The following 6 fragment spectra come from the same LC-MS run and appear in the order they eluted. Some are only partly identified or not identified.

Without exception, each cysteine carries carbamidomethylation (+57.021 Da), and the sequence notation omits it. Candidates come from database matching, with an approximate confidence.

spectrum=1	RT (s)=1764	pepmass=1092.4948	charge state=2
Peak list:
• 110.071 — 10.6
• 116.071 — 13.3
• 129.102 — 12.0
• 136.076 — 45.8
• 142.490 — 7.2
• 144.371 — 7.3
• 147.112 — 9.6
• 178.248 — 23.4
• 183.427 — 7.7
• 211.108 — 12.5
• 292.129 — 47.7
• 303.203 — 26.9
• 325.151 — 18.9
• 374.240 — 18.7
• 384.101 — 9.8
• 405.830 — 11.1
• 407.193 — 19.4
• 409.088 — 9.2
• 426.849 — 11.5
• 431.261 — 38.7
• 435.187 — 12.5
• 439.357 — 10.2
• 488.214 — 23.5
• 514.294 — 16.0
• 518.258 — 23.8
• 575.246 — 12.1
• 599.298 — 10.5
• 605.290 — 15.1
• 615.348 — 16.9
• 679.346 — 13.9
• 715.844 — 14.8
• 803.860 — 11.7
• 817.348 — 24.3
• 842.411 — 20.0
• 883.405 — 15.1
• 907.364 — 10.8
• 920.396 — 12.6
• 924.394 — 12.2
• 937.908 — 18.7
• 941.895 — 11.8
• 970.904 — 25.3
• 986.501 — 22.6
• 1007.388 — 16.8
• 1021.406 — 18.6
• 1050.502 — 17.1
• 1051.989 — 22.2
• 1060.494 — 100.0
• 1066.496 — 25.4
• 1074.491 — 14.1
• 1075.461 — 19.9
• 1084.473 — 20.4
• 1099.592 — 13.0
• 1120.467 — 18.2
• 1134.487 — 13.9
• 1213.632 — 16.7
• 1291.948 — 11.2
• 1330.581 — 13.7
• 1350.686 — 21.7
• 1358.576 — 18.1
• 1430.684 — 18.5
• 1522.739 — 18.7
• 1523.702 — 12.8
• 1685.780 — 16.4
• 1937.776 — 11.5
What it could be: {"AGYE(+14.02)YGDHNLSHFTM(+15.99)GAGVK": 0.90}
Modified residues: methylation on E4 and oxidation on M15; Molecular formula: C96H138N26O31S; Mass error: +0.4 ppm; Matched intensity: 47%; Neutral mass: 2182.975 Da
Fragment annotation:
* 110.071 = imm H
* 129.102 = y1-H2O+
* 136.076 = imm Y
* 147.112 = y1+
* 292.129 = b3+
* 303.203 = y3+
* 374.240 = y4+
* 407.193 = a4+
* 431.261 = y5+
* 435.187 = b4+
* 615.348 = y7-CH4SO+
* 679.346 = y7+
* 907.364 = b8+
* 986.501 = y10-CH4SO+
* 1021.406 = b9+
* 1050.502 = y10+
* 1060.494 = parent-CH4SO++
* 1099.592 = y11-CH4SO+
* 1134.487 = b10+
* 1213.632 = y12-CH4SO+
* 1330.581 = a12+
* 1350.686 = y13-CH4SO+
* 1358.576 = b12+
* 1522.739 = y15-CH4SO+

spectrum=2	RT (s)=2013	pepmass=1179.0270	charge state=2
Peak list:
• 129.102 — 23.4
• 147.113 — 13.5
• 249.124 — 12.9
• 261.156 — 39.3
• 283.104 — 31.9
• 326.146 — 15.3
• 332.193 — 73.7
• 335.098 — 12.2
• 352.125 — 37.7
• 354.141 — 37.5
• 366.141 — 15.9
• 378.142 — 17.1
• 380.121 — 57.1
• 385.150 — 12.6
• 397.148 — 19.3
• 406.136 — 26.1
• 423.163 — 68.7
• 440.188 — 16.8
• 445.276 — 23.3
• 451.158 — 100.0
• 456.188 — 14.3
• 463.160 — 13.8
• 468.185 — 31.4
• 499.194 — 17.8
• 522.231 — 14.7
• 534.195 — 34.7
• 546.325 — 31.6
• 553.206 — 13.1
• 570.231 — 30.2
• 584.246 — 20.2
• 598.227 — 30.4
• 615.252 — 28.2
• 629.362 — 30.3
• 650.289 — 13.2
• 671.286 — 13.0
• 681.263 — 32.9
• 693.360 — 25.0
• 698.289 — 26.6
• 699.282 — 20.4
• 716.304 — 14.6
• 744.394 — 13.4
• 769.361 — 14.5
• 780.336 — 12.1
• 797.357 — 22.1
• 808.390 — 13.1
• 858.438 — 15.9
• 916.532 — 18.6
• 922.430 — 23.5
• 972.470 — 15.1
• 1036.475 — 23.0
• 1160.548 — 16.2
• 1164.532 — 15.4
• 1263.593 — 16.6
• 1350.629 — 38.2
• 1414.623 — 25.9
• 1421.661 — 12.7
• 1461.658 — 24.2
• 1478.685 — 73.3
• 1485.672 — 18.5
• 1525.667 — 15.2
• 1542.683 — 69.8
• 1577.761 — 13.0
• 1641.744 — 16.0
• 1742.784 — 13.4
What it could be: {"NAN(-17.03)GGAFTVGASYQNNDM(+15.99)TIANK": 0.35, "N(-17.03)ANGGAFTVGASYQNNDM(+15.99)TIANK": 0.35}
Same sequence; the site is what is uncertain.
Neutral mass: 2356.039 Da
Fragment annotation (top candidate):
* 129.102 = y1-H2O+
* 147.113 = y1+
* 249.124 = FT internal
* 261.156 = y2+
* 283.104 = b3+
* 332.193 = y3+
* 380.121 = b5-NH3+
* 397.148 = b5+
* 440.188 = a6+
* 445.276 = y4+
* 451.158 = b6-NH3+
* 468.185 = b6+
* 546.325 = y5+
* 598.227 = b7-NH3+
* 615.252 = b7+
* 629.362 = y6-CH4SO+
* 693.360 = y6+
* 698.289 = b8-H2O+
* 699.282 = b8-NH3+
* 716.304 = b8+
* 744.394 = y7-CH4SO+
* 797.357 = b9-H2O+
* 808.390 = y7+
* 858.438 = y8-CH4SO+
* 922.430 = y8+
* 972.470 = y9-CH4SO+
* 1036.475 = y9+
* 1164.532 = y10+
* 1263.593 = y11-CH4SO+
* 1350.629 = y12-CH4SO+
* 1414.623 = y12+
* 1421.661 = y13-CH4SO+
* 1478.685 = y14-CH4SO+
* 1485.672 = y13+
* 1525.667 = y14-NH3+
* 1542.683 = y14+
* 1577.761 = y15-CH4SO+
* 1641.744 = y15+
* 1742.784 = y16+

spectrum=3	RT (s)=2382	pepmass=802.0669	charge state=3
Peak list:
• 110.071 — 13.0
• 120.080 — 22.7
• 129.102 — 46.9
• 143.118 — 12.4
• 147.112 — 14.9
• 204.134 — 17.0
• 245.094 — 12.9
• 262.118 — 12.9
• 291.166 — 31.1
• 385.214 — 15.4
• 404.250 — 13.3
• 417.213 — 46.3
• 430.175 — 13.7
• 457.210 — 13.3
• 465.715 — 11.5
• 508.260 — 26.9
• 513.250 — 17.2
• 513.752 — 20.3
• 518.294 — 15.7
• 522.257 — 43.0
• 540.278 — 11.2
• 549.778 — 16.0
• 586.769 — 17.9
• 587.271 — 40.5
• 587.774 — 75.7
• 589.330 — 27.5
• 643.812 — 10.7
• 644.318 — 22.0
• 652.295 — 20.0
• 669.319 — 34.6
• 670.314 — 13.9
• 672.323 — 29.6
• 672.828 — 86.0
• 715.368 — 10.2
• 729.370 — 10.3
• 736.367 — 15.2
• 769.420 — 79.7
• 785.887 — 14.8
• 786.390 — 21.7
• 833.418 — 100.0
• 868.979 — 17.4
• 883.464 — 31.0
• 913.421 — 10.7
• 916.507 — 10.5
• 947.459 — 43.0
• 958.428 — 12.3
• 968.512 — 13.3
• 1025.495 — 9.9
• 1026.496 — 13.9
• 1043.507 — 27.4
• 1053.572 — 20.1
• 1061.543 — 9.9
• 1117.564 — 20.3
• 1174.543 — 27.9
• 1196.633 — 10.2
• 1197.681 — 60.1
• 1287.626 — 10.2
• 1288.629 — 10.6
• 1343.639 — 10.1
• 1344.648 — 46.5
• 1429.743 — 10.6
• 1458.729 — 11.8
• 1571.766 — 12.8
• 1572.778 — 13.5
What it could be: {"FNN(+0.98)HRPYLMLGINPM(+15.99)ANLSGK": 0.85}
Modified residues: deamidation on N3 and oxidation on M15; Molecular formula: C106H166N30O30S2; Mass error: -1.6 ppm; Matched intensity: 71%; Neutral mass: 2403.179 Da
Fragment annotation:
* 110.071 = imm H
* 120.080 = imm F
* 129.102 = y1-H2O+
* 147.112 = y1+
* 204.134 = y2+
* 245.094 = b2-NH3+
* 262.118 = b2+
* 291.166 = y3+
* 385.214 = y8-CH4SO++
* 404.250 = y4+
* 417.213 = y8++
* 430.175 = NPM(+15.99)A internal
* 465.715 = b7++
* 513.250 = b8-H2O++
* 513.752 = b8-H2O++ 13C
* 518.294 = y5+
* 522.257 = b8++
* 587.774 = b9++
* 589.330 = y6+
* 644.318 = b10++
* 652.295 = b5-H2O+
* 672.828 = b11++
* 729.370 = b12++
* 736.367 = y7+
* 769.420 = y8-CH4SO+
* 786.390 = b13++
* 833.418 = y8+
* 883.464 = y9-CH4SO+
* 947.459 = y9+
* 1025.495 = b8-H2O+
* 1043.507 = b8+
* 1053.572 = y11-CH4SO+
* 1117.564 = y11+
* 1174.543 = b9+
* 1287.626 = b10+
* 1288.629 = b10+ 13C
* 1344.648 = b11+
* 1571.766 = b13+
* 1572.778 = b13+ 13C

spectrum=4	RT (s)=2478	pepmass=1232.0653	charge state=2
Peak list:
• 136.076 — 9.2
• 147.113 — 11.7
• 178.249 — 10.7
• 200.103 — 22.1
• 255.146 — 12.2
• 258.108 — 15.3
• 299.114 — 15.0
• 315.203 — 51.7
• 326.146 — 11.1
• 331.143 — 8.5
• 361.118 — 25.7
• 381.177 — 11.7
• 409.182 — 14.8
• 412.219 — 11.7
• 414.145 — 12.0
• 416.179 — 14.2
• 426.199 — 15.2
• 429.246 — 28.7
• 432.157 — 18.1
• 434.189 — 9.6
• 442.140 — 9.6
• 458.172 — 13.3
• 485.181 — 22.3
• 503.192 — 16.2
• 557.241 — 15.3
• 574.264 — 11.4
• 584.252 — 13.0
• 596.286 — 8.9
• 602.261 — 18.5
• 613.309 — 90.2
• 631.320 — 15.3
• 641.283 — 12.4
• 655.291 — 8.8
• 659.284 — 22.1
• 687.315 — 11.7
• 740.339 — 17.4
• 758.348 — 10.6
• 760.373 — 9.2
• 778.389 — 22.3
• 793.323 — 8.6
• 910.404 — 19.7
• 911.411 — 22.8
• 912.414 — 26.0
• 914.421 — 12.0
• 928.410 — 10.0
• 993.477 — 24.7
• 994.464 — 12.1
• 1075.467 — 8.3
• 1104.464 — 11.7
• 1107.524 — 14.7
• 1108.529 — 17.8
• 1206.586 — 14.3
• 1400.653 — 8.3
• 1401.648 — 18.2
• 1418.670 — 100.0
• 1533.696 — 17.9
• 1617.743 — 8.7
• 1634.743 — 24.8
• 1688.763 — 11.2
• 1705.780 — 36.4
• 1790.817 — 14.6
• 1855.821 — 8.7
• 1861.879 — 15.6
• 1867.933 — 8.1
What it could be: {"AAGMGDVGVATDPDVNSQFW(+15.99)NPAK": 0.90}
Modified residues: oxidation on W20; Molecular formula: C106H159N29O37S; Mass error: -0.5 ppm; Matched intensity: 57%; Neutral mass: 2462.116 Da
Fragment annotation:
* 147.113 = y1+
* 200.103 = b3+
* 315.203 = y3+
* 331.143 = b4+
* 361.118 = GMGD internal
* 412.219 = y4-NH3+
* 416.179 = DVNS internal
* 426.199 = PDVN internal
* 429.246 = y4+
* 485.181 = b6-H2O+
* 503.192 = b6+
* 574.264 = a7+
* 584.252 = b7-H2O+
* 602.261 = b7+
* 631.320 = y5+
* 659.284 = b8+
* 740.339 = b9-H2O+
* 758.348 = b9+
* 778.389 = y6+
* 993.477 = y8+
* 1107.524 = y9+
* 1108.529 = y9+ 13C
* 1206.586 = y10+
* 1400.653 = y12-H2O+
* 1401.648 = y12-NH3+
* 1418.670 = y12+
* 1533.696 = y13+
* 1634.743 = y14+
* 1688.763 = y15-NH3+
* 1705.780 = y15+
* 1861.879 = y17+

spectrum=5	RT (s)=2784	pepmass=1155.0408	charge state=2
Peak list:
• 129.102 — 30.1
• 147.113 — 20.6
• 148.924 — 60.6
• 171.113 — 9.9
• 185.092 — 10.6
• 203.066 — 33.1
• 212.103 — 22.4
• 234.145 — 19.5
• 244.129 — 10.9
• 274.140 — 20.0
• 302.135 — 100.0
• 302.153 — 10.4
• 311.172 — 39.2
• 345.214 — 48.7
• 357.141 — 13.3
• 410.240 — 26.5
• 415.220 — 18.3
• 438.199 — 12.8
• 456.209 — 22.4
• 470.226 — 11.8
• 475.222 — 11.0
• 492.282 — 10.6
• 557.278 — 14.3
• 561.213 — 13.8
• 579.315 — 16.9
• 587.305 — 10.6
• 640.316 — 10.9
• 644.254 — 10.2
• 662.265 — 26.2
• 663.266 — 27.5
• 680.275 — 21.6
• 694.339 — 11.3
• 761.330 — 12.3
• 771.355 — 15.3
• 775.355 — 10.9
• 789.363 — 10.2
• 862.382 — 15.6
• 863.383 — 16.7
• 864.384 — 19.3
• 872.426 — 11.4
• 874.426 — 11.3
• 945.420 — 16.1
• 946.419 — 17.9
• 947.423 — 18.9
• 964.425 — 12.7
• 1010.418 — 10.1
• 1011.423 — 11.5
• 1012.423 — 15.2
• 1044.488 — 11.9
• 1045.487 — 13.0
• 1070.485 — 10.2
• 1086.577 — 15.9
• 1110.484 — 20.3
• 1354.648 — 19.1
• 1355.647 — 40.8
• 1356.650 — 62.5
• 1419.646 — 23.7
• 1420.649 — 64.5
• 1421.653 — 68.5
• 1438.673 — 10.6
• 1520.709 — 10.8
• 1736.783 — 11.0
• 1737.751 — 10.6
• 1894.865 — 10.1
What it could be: {"SDVLGTTDVPN(+0.98)VVMTVTDDDSK": 0.95}
Modified residues: deamidation on N11; Molecular formula: C95H157N23O41S; Mass error: +1.8 ppm; Matched intensity: 37%; Neutral mass: 2308.067 Da
Fragment annotation:
* 129.102 = y1-H2O+
* 147.113 = y1+
* 203.066 = b2+
* 234.145 = y2+
* 274.140 = a3+
* 302.135 = b3+
* 415.220 = b4+
* 561.213 = y5-H2O+
* 662.265 = y6-H2O+
* 680.275 = y6+
* 761.330 = y7-H2O+
* 771.355 = b8-H2O+
* 789.363 = b8+
* 862.382 = y8-H2O+
* 863.383 = y8-H2O+ 13C
* 1011.423 = y9+
* 1045.487 = y20-NH3++
* 1421.653 = y13+
* 1520.709 = y14+
* 1736.783 = y16+
* 1894.865 = y18+

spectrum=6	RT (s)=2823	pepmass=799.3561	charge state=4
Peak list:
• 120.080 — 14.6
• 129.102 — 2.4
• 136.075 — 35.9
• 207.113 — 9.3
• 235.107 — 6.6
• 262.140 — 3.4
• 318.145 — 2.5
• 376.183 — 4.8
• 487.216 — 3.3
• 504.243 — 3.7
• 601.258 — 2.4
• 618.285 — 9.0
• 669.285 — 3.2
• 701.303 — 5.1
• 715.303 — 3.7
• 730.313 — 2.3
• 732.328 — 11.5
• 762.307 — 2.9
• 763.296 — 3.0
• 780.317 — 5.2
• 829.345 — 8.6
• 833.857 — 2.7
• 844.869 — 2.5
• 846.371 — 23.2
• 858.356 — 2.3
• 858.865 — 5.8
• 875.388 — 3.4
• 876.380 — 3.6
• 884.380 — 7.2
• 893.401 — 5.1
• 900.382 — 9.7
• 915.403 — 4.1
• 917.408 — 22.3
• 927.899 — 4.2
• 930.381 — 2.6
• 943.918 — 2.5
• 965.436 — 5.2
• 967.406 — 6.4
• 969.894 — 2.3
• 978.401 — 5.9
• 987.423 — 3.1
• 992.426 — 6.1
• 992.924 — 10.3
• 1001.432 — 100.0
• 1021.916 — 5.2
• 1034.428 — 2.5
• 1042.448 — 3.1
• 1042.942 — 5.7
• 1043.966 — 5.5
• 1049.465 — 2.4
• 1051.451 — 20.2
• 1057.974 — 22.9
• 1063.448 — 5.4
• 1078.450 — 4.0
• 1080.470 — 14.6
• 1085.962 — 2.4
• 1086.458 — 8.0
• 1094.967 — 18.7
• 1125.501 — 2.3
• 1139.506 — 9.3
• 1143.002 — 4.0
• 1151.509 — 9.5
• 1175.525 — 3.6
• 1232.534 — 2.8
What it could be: {"FSTSNDQIISPASQMALGDIYANNNQNDK with a calcium ion in place of two protons (+37.947 Da); the site is not settled": 0.90}
Neutral mass: 3193.395 Da
Fragment annotation:
* 120.080 = imm F
* 129.102 = y1-H2O+
* 136.075 = imm Y
* 207.113 = a2+
* 235.107 = b2+
* 262.140 = y2+
* 318.145 = b3-H2O+
* 376.183 = y3+
* 487.216 = y4-NH3+
* 504.243 = y4+
* 601.258 = y5-NH3+
* 618.285 = y5+
* 715.303 = y6-NH3+
* 732.328 = y6+
* 762.307 = b7-H2O+
* 763.296 = b7-NH3+
* 780.317 = b7+
* 829.345 = y7-NH3+
* 846.371 = y7+
* 875.388 = b8-H2O+
* 876.380 = b8-NH3+
* 893.401 = b8+
* 900.382 = y8-NH3+
* 917.408 = y8+
* 967.406 = y17++
* 1042.448 = y19-H2O++
* 1042.942 = y19-NH3++
* 1051.451 = y19++
* 1063.448 = y9-NH3+
* 1080.470 = y9+
* 1085.962 = y20-H2O++
* 1086.458 = y20-NH3++
* 1094.967 = y20++
* 1143.002 = y21-NH3++
* 1151.509 = y21++

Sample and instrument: The sample under study is from Prevotella intermedia ATCC 25611 = DSM 20706. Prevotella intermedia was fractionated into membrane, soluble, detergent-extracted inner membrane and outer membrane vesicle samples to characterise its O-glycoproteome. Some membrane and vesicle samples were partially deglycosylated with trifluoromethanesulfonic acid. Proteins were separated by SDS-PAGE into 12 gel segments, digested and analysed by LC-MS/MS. Sample conditions: strain: ATCC 25611. Cleaved with trypsin. The mass spectrometer used for acquisition was Orbitrap Fusion Lumos.